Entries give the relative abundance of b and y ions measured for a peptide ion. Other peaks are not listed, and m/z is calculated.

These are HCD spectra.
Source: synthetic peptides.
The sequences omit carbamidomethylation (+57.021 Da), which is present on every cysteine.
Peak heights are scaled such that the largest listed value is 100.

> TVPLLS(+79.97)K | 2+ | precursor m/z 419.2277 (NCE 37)
mz[637.332]=18 "y5"
mz[411.260]=56 "b4"
mz[314.111]=15 "y2"
mz[201.123]=100 "b2"
mz[147.113]=50 "y1"

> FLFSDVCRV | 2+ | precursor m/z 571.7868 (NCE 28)
mz[995.498]=7 "y8"
mz[882.414]=100 "y7"
mz[735.345]=49 "y6"
mz[648.313]=17 "y5"
mz[533.286]=13 "y4"
mz[441.711]=8 "y7 2+"
mz[434.218]=7 "y3"
mz[408.228]=3 "b3"
mz[274.187]=2 "y2"
mz[261.160]=42 "b2"

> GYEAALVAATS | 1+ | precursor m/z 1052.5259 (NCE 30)
mz[846.436]=8 "b9"
mz[775.398]=27 "b8"
mz[704.361]=41 "b7"
mz[605.293]=93 "b6"
mz[492.209]=100 "b5"
mz[421.172]=47 "b4"
mz[350.135]=24 "b3"
mz[221.092]=19 "b2"
mz[207.098]=3 "y2"

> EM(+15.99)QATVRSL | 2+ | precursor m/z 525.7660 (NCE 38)
mz[774.447]=100 "y7"
mz[646.388]=87 "y6"
mz[575.351]=86 "y5"
mz[474.303]=31 "y4"
mz[375.235]=35 "y3"
mz[277.085]=13 "b2"
mz[219.134]=8 "y2"
mz[132.102]=18 "y1"

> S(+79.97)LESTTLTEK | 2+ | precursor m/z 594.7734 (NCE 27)
mz[1021.541]=6 "y9"
mz[908.457]=63 "y8"
mz[779.415]=100 "y7"
mz[692.383]=20 "y6"
mz[591.335]=16 "y5"
mz[490.287]=8 "y4"
mz[454.732]=4 "y8 2+"
mz[410.132]=9 "b3"
mz[377.203]=17 "y3"
mz[281.090]=9 "b2"
mz[276.155]=7 "y2"
mz[147.113]=8 "y1"

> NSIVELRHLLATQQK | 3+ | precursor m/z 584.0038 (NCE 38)
mz[1246.727]=5 "b11"
mz[1062.605]=17 "b9"
mz[949.521]=15 "b8"
mz[818.481]=16 "y14 2+"
mz[812.462]=24 "b7"
mz[801.483]=12 "y7"
mz[774.965]=17 "y13 2+"
mz[718.423]=66 "y12 2+"
mz[688.399]=38 "y6"
mz[668.888]=32 "y11 2+"
mz[604.367]=31 "y10 2+"
mz[588.348]=5 "b10 2+"
mz[575.315]=54 "y5"
mz[547.825]=6 "y9 2+"
mz[531.806]=7 "b9 2+"
mz[504.278]=36 "y4"
mz[403.230]=7 "y3"
mz[315.166]=46 "b3"
mz[275.171]=49 "y2"
mz[202.082]=100 "b2"
mz[147.113]=51 "y1"
mz[138.089]=3 "y2 2+"

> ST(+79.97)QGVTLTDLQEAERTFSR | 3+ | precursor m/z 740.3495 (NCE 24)
mz[975.998]=16 "y17 2+"
mz[911.968]=78 "y16 2+"
mz[883.458]=19 "y15 2+"
mz[833.923]=100 "y14 2+"
mz[783.400]=20 "y13 2+"
mz[726.857]=27 "y12 2+"
mz[676.334]=6 "y11 2+"
mz[618.820]=7 "y10 2+"
mz[562.278]=1 "y9 2+"
mz[553.202]=3 "b5"
mz[510.267]=1 "y4"
mz[454.133]=4 "b4"
mz[397.112]=1 "b3"
mz[333.688]=1 "y5 2+"
mz[269.053]=4 "b2"

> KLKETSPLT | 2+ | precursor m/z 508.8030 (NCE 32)
mz[897.540]=24 "b8"
mz[888.504]=9 "y8"
mz[784.456]=6 "b7"
mz[775.420]=21 "y7"
mz[687.404]=60 "b6"
mz[600.372]=14 "b5"
mz[499.324]=4 "b4"
mz[449.274]=31 "b8 2+"
mz[417.234]=4 "y4"
mz[392.732]=100 "b7 2+"
mz[370.281]=6 "b3"
mz[344.205]=4 "b6 2+"
mz[330.202]=29 "y3"
mz[242.186]=13 "b2"
mz[233.150]=8 "y2"
mz[120.066]=45 "y1"

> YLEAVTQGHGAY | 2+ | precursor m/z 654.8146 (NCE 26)
mz[1145.559]=8 "y11"
mz[1127.548]=5 "b11"
mz[1056.511]=1 "b10"
mz[1032.474]=100 "y10"
mz[999.489]=1 "b9"
mz[903.432]=49 "y9"
mz[832.395]=40 "y8"
mz[805.409]=1 "b7"
mz[733.326]=71 "y7"
mz[677.350]=3 "b6"
mz[632.279]=11 "y6"
mz[576.303]=9 "b5"
mz[573.283]=4 "y11 2+"
mz[564.278]=6 "b11 2+"
mz[528.759]=2 "b10 2+"
mz[516.741]=4 "y10 2+"
mz[504.220]=19 "y5"
mz[477.234]=28 "b4"
mz[447.199]=6 "y4"
mz[406.197]=29 "b3"
mz[367.167]=1 "y7 2+"
mz[277.155]=63 "b2"
mz[182.081]=12 "y1"